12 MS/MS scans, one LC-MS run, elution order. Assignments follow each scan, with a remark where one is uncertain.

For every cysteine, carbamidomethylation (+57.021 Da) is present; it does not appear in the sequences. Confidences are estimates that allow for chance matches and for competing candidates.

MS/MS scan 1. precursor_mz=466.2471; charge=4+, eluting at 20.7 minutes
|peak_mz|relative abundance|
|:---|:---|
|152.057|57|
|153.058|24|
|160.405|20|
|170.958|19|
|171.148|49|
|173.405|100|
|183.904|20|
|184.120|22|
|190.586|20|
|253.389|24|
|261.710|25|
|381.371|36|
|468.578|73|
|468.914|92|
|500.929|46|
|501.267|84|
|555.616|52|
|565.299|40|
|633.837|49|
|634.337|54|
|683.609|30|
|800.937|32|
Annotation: 501.27 y8++; 565.30 y10++ +GA; 633.84 y11++ +H; 468.58 y12+++ +H; 500.93 y13+++ +P; 171.15 a2+; 468.91 y12+++ iso1; 634.34 y11++ iso1
Ranking:
1. VVYPHHGAAIIEDRER: 90%
Matched intensity: 50%

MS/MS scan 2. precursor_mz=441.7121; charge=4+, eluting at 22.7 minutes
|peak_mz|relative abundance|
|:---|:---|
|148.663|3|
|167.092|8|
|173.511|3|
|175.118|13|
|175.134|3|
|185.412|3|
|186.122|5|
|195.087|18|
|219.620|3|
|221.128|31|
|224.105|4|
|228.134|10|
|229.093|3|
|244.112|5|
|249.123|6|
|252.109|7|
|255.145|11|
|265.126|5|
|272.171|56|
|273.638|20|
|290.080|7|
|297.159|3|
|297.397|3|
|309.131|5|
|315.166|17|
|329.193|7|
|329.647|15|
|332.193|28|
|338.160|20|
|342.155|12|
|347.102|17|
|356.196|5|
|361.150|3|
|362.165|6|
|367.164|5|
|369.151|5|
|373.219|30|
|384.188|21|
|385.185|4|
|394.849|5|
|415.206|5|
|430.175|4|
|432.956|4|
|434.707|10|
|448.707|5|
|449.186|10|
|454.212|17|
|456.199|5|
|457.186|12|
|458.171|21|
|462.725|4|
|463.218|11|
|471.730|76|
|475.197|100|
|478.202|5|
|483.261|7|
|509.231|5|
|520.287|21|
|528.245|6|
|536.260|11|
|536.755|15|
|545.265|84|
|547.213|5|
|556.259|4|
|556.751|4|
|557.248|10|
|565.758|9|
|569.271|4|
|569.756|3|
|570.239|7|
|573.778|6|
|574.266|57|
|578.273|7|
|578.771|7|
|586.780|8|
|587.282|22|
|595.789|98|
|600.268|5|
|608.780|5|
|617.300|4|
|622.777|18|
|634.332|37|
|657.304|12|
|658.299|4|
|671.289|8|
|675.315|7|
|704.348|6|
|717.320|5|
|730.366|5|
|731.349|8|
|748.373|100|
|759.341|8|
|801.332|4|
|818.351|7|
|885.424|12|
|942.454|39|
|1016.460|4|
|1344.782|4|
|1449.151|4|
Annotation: 175.12 y1+ +R; 272.17 y2+ +P; 373.22 y3+ +T; 520.29 y4+ +F; 634.33 y5+ +N; 748.37 y6+ +N; 885.42 y7+ +H; 942.45 y8+ +G; 471.73 y8++; 545.27 y9++ +F; 595.79 y10++ +T; 186.12 b2+ +KG; 315.17 b3+ +E; 475.20 b4+ +C; 574.27 b5+ +V; 675.32 b6+ +T; 338.16 b6++; 1016.46 b9+ +FGH; 565.76 b10++ +N; 622.78 b11++ +N; 255.15 y2-NH3+; 356.20 y3-NH3+; 617.30 y5-NH3+; 730.37 y6-H2O+; 731.35 y6-NH3+; 434.71 y7-NH3++; 462.73 y8-H2O++; 463.22 y8-NH3++; 536.26 y9-H2O++; 536.76 y9-NH3++; 586.78 y10-H2O++; 297.16 b3-H2O+; 457.19 b4-H2O+; 458.17 b4-NH3+; 556.26 b5-H2O+; 657.30 b6-H2O+; 329.65 b6-NH3++; 556.75 b10-H2O++; 167.09 GH-CO internal; 195.09 GH internal; 221.13 TF-CO internal; 229.09 NN internal; 249.12 TF internal; 252.11 HN internal; 290.08 EC internal; 309.13 GHN internal; 342.16 FGH internal; 347.10 GEC internal; 456.20 FGHN internal
Ranking:
1. KGECVTFGHNNFTPR: 99%
Matched intensity: 76%

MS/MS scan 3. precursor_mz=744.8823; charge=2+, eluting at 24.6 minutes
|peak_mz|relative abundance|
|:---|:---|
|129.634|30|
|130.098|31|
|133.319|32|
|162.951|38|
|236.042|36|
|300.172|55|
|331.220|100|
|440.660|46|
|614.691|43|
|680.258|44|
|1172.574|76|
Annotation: 331.22 y2+ +RR; 300.17 b2+ +LW; 1172.57 y10-NH3+
Ranking:
1. LWLAESTNQDRR: 60%
2. none of these: 40%

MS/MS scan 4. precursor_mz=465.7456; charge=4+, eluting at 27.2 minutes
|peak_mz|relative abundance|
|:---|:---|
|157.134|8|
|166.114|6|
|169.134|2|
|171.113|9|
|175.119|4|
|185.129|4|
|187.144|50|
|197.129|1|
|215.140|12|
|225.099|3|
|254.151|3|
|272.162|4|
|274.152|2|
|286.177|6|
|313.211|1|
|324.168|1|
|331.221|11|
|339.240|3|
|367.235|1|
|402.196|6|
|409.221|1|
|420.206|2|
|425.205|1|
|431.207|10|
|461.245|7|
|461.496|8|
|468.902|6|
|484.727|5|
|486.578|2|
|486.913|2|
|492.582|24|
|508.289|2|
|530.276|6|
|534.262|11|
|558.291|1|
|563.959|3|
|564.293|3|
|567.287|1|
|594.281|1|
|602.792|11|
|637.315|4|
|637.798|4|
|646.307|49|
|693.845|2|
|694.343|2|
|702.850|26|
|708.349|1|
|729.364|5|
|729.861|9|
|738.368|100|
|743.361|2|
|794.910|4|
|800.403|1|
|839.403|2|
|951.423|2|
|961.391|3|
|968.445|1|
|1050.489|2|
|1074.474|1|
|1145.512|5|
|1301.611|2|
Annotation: 175.12 y1+ +R; 331.22 y2+ +R; 166.11 y2++; 274.15 y4++ +TD; 839.40 y6+ +YE; 420.21 y6++; 968.45 y7+ +E; 484.73 y7++; 534.26 y8++ +V; 602.79 y9++ +H; 402.20 y9+++; 646.31 y10++ +S; 431.21 y10+++; 702.85 y11++ +I; 468.90 y11+++; 738.37 y12++ +A; 492.58 y12+++; 794.91 y13++ +I; 530.28 y13+++; 563.96 y14+++ +T; 171.11 b2+ +GI; 272.16 b3+ +T; 313.21 y2-H2O+; 951.42 y7-NH3+; 1050.49 y8-NH3+; 594.28 y9-NH3++; 637.80 y10-NH3++; 693.85 y11-H2O++; 694.34 y11-NH3++; 729.36 y12-H2O++; 729.86 y12-NH3++; 254.15 b3-H2O+; 367.24 b4-H2O+; 461.25 precursor-H2O++++; 461.50 precursor-NH3++++; 157.13 IA-CO internal; 185.13 IA internal; 187.14 IT-CO internal; 197.13 IT-H2O internal; 215.14 IT internal; 225.10 SH internal; 286.18 TIA internal; 324.17 SHV internal; 409.22 AISH internal; 564.29 y14+++ iso1
Ranking:
1. GITIAISHVEYETDRR: 99%
Matched intensity: 93%

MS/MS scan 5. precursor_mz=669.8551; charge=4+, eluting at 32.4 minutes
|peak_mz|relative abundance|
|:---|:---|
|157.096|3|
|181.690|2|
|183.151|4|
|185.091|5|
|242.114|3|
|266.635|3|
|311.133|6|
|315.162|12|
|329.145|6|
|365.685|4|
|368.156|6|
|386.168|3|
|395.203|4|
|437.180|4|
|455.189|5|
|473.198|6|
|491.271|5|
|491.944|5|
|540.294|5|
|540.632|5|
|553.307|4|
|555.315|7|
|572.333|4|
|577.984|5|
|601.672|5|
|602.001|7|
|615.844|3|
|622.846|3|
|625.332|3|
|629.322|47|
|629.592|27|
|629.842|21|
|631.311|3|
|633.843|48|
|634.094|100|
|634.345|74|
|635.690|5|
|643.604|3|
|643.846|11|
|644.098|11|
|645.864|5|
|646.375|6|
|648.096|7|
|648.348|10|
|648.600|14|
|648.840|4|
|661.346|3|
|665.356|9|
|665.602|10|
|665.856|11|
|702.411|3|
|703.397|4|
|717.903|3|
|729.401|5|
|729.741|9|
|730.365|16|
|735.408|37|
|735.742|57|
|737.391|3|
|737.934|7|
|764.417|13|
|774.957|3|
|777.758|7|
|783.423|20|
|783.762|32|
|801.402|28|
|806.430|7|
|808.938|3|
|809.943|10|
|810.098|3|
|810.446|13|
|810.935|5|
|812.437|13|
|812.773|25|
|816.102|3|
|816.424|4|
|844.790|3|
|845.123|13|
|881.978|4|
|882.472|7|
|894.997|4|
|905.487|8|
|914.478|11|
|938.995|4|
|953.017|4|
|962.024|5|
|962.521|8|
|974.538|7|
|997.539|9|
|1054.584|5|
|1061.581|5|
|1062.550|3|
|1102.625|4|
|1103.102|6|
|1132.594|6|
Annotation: 395.20 y3+ +GYR; 266.64 y4++ +H; 629.32 y5+ +P; 315.16 y5++; 730.37 y6+ +T; 365.69 y6++; 801.40 y7+ +A; 914.48 y8+ +L; 1132.59 y10+ +AF; 905.49 y16++; 962.02 y17++ +L; 997.54 y18++ +A; 665.36 y18+++; 1102.63 y20++ +PL; 735.41 y20+++; 764.42 y21+++ +S; 783.42 y22+++ +G; 812.44 y23+++ +S; 844.79 y24+++ +P; 633.84 y24++++; 648.10 y25++++ +G; 242.11 b3+ +SGP; 329.15 b4+ +S; 386.17 b5+ +G; 473.20 b6+ +S; 881.98 b18++; 953.02 y17-H2O++; 311.13 b4-H2O+; 368.16 b5-H2O+; 455.19 b6-H2O+; 665.60 precursor-NH3++++; 634.09 y24++++ iso1; 634.35 y24++++ iso2; 648.35 y25++++ iso1; 648.60 y25++++ iso2; 665.86 precursor-NH3++++ iso1; 735.74 y20+++ iso1; 783.76 y22+++ iso1; 812.77 y23+++ iso1; 882.47 b18++ iso1; 962.52 y17++ iso1
Ranking:
1. SGPSGSPLALSRPHSLAFLATPHGYR: 99%
Matched intensity: 69%

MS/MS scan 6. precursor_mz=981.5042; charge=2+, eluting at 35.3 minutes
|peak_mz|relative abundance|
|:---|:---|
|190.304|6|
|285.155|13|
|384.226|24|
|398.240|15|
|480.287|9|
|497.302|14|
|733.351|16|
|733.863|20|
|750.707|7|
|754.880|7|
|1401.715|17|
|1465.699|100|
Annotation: 1465.70 y14+; 733.35 y14++; 285.16 b3+ +VAN; 384.23 b4+ +V; 497.30 b5+ +L; 480.29 b5-NH3+; 398.24 ANVL internal
Ranking:
1. VANVLPGM(ox)EAAFVDIGTNK: 60%
2. none of these: 40%

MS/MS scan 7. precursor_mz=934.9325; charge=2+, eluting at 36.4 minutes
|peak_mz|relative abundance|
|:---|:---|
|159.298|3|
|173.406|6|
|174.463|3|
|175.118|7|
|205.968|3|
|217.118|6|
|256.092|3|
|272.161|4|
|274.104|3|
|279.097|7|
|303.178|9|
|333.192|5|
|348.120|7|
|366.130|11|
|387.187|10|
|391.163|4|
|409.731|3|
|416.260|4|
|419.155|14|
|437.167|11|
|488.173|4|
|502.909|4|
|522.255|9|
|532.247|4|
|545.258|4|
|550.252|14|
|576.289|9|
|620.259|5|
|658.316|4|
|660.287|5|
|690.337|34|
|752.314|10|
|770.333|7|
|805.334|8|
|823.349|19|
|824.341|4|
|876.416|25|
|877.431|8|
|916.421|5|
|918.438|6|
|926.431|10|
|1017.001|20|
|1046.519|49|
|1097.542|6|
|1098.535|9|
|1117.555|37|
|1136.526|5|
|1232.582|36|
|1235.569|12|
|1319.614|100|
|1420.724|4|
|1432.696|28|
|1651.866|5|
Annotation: 175.12 y1+ +R; 303.18 y2+ +Q; 416.26 y3+ +I; 576.29 y4+ +C; 690.34 y5+ +N; 876.42 y6+ +W; 1046.52 y8+ +IG; 1117.56 y9+ +A; 1232.58 y10+ +D; 1319.61 y11+ +S; 1432.70 y12+ +L; 279.10 b2+ +YD; 366.13 b3+ +S; 437.17 b4+ +A; 550.25 b5+ +L; 752.31 b7+ +SD; 823.35 b8+ +A; 916.42 y7-NH3+; 348.12 b3-H2O+; 419.16 b4-H2O+; 532.25 b5-H2O+; 805.33 b8-H2O+; 522.26 a5+; 926.43 precursor-NH3++; 256.09 DSA-H2O internal; 272.16 SAL internal; 274.10 DSA internal; 387.19 DSAL internal
Ranking:
1. YDSALSDAIGWNCIQR: 99%
Matched intensity: 77%

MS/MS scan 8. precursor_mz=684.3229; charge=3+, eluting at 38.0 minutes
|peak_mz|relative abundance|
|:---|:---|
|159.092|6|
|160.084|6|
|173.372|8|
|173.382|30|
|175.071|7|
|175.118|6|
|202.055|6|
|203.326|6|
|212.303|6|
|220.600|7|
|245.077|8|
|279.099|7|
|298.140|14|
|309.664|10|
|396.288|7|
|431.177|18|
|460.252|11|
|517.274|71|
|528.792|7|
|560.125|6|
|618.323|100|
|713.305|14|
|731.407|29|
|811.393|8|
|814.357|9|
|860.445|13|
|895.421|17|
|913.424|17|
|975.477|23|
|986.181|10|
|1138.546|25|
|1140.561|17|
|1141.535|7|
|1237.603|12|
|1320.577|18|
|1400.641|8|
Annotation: 175.12 y1+ +R; 460.25 y4+ +GVE; 517.27 y5+ +G; 618.32 y6+ +T; 309.66 y6++; 731.41 y7+ +I; 860.45 y8+ +E; 975.48 y9+ +D; 1138.55 y10+ +Y; 1237.60 y11+ +V; 431.18 b4+; 713.31 b7+ +PNA; 814.36 b8+ +T; 913.42 b9+ +V; 1320.58 b12+ +YDE; 298.14 b3-H2O+; 895.42 b9-H2O+; 175.07 a2+; 245.08 DE internal; 279.10 YD internal
Ranking:
1. DSLDPNATVYDEITGGVER: 99%
Matched intensity: 74%

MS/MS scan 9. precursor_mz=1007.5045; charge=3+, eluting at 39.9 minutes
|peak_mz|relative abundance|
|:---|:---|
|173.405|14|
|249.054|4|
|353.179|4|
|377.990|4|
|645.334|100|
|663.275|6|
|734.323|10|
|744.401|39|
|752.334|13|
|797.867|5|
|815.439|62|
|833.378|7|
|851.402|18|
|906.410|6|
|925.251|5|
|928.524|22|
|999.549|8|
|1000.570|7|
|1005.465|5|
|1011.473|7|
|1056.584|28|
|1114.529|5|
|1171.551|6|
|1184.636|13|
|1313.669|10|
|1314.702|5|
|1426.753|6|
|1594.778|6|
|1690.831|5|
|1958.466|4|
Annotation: 645.33 y6+; 744.40 y7+ +V; 815.44 y8+ +A; 928.52 y9+ +I; 999.55 y10+ +A; 1056.58 y11+ +G; 1184.64 y12+ +Q; 1313.67 y13+ +E; 1426.75 y14+ +L; 752.33 b7+; 851.40 b8+ +V; 663.28 b6-H2O+; 734.32 b7-H2O+; 833.38 b8-H2O+; 1005.47 b10-H2O+; 1690.83 b17-NH3+
Ranking:
1. TFVDSMAVTANGSELALEQGAIAVPASQSR: 90%
Matched intensity: 81%

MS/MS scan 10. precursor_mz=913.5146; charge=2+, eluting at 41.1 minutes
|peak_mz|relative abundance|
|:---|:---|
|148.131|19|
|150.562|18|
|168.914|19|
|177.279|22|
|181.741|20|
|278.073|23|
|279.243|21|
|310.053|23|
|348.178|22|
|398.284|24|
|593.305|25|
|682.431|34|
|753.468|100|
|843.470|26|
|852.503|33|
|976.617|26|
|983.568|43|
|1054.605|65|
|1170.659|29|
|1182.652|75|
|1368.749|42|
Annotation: 682.43 y6+; 753.47 y7+ +A; 983.57 y9+ +MV; 1054.61 y10+ +A; 1182.65 y11+ +Q; 1368.75 y13+ +SV; 843.47 b9+
Ranking:
1. ALTATSVQAMVAPLPLSR: 90%
Matched intensity: 54%

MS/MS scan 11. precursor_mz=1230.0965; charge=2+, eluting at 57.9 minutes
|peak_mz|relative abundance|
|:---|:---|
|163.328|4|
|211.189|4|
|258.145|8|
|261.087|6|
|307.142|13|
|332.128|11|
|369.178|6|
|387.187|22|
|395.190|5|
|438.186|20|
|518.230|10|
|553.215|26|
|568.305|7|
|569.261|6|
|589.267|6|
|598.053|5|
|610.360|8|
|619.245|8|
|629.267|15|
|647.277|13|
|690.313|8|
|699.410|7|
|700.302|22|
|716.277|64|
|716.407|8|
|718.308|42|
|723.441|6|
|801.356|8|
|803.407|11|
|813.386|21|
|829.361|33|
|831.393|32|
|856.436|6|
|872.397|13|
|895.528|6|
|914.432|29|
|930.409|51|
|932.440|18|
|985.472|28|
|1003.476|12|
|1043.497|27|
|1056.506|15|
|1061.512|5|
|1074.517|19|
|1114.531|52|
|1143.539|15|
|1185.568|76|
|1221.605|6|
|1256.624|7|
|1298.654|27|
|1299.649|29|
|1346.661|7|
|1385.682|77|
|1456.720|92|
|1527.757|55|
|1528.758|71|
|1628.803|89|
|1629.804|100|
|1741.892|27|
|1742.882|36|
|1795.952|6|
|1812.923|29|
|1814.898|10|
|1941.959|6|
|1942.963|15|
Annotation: 307.14 y2+ +CK; 438.19 y3+ +M; 553.22 y4+ +D; 716.28 y5+ +Y; 829.36 y6+ +I; 930.41 y7+ +T; 1043.50 y8+ +L; 1114.53 y9+ +A; 1185.57 y10+ +A; 1298.65 y11+ +I; 1385.68 y12+ +S; 1456.72 y13+ +A; 1527.76 y14+ +A; 1628.80 y15+ +T; 1741.89 y16+ +L; 1812.92 y17+ +A; 1941.96 y18+ +E; 258.15 b3+ +TGV; 387.19 b4+ +E; 518.23 b5+ +M; 647.28 b6+ +E; 718.31 b7+ +A; 831.39 b8+ +L; 932.44 b9+ +T; 1003.48 b10+ +A; 1074.52 b11+ +A; 369.18 b4-H2O+; 629.27 b6-H2O+; 700.30 b7-H2O+; 813.39 b8-H2O+; 914.43 b9-H2O+; 985.47 b10-H2O+; 1056.51 b11-H2O+; 1143.54 b12-H2O+; 1256.62 b13-H2O+; 690.31 a7+; 332.13 MEA internal; 1299.65 y11+ iso1; 1528.76 y14+ iso1; 1629.80 y15+ iso1; 1742.88 y16+ iso1
Ranking:
1. TGVEMEALTAASIAALTIYDMCK: 99%
Matched intensity: 89%

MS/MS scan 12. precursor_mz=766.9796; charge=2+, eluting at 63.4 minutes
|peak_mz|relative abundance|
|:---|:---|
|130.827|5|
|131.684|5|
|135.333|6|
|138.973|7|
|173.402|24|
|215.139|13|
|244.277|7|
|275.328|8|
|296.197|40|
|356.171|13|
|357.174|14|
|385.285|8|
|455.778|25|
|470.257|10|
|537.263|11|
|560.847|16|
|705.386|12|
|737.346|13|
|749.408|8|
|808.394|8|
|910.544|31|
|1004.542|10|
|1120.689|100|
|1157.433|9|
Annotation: 910.54 y8+; 455.78 y8++; 1120.69 y10+ +PI; 560.85 y10++; 215.14 b2+ +LT; 296.20 b3-H2O+
Ranking:
1. LTVVPIPTNKPVVR: 60%
2. none of these: 40%

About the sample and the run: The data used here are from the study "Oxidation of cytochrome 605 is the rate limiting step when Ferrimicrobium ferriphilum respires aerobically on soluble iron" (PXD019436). The sample was prepared from Ferrimicrobium acidiphilum DSM 19497. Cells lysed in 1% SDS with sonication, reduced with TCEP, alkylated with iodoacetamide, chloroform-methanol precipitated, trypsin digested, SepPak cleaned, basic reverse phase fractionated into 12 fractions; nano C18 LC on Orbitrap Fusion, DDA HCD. Sample conditions: strain: DSM 19497; material: cells. Protease for the digest: trypsin. Instrument: Orbitrap Fusion (fragmentation by HCD).